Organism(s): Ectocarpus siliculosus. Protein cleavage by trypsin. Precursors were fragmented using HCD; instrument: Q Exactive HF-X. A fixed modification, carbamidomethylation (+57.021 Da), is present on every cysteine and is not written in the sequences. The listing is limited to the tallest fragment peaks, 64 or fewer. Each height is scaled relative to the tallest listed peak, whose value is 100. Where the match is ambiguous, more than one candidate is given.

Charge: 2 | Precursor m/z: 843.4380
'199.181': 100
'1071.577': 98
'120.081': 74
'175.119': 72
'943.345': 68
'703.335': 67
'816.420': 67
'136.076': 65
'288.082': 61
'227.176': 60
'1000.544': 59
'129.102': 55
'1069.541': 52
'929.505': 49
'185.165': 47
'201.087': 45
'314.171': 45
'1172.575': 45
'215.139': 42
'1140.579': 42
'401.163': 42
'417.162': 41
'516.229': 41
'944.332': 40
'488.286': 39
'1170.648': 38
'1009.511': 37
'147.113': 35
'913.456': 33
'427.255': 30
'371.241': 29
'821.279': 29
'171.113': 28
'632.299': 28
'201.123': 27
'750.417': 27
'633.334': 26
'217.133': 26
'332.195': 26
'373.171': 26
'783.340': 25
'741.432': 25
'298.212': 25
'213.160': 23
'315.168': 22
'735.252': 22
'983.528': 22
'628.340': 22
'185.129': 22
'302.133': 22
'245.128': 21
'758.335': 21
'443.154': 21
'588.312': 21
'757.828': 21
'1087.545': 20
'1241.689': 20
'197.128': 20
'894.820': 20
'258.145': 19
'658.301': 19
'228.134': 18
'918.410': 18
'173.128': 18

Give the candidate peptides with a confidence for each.
VDTEAVAALLAEEQAR
Posterior probability: 98%

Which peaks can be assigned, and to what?
1071.577 y10, 175.119 y1, 703.335 y6, 816.420 y7, 1000.544 y9, 929.505 y8, 314.171 internal-LAE, 417.162 internal-DTEA, 516.229 b5, 1170.648 y11, 427.255 internal-LLAE, 632.299 y5, 298.212 internal-ALL, 302.133 internal-TEA, 1241.689 y12

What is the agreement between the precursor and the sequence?
Taking 843.4389 as the calculated m/z, the error equals -1.0 ppm.

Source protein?
50S ribosomal protein L27, chloroplastic (Esi_0133_0066, D7FJF8), residues 220 to 235.

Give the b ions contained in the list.
b5.